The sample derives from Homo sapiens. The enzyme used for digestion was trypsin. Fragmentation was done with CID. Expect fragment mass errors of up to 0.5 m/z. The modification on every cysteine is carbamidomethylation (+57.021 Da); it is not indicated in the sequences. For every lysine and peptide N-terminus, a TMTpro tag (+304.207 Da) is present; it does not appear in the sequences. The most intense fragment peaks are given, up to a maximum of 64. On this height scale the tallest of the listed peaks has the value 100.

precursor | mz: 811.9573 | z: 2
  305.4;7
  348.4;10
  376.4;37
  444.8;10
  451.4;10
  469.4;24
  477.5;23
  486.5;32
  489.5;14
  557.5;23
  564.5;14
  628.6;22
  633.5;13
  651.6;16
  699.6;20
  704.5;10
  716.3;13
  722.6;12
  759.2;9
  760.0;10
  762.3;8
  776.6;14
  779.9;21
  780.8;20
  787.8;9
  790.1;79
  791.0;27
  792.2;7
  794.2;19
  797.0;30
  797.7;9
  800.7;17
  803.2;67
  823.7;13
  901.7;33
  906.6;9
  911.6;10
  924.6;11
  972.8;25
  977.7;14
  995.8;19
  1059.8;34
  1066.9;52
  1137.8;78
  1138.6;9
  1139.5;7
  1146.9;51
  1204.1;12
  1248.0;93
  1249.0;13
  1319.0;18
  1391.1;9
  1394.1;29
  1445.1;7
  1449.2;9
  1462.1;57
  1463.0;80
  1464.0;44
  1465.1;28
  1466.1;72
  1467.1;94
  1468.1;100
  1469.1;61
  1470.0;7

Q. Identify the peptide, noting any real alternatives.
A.
1) ATSSATTAAAPTLR [high]

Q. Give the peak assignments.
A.
y4	486.5
y5	557.5
y6	628.6
y7	699.6
y8	800.7
y9	901.7
y9(2+)	451.4
y10	972.8
y11	1059.8
y12	1146.9
y13	1248.0
b1	376.4
b2	477.5
b3	564.5
b4	651.6
b5	722.6
b6	823.7
b7	924.6
b8	995.8
b9	1066.9
b10	1137.8
b13	1449.2
y4-NH3	469.4
b4-H2O	633.5
b5-H2O	704.5
b7-H2O	906.6
b8-H2O	977.7
a1	348.4
p-H2O(2+)	803.2
b10 13C	1138.6
y13 13C	1249.0

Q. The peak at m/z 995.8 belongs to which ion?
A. m/z 995.8, ion b8, the first 8 residues (ATSSATTA), charge 1+.

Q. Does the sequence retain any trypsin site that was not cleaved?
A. No.

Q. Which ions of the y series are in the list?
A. y4, y5, y6, y7, y8, y9, y10, y11, y12 and y13.

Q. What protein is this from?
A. Uncharacterized protein C19orf47 (C19orf47, Q8N9M1), residues 317 to 330.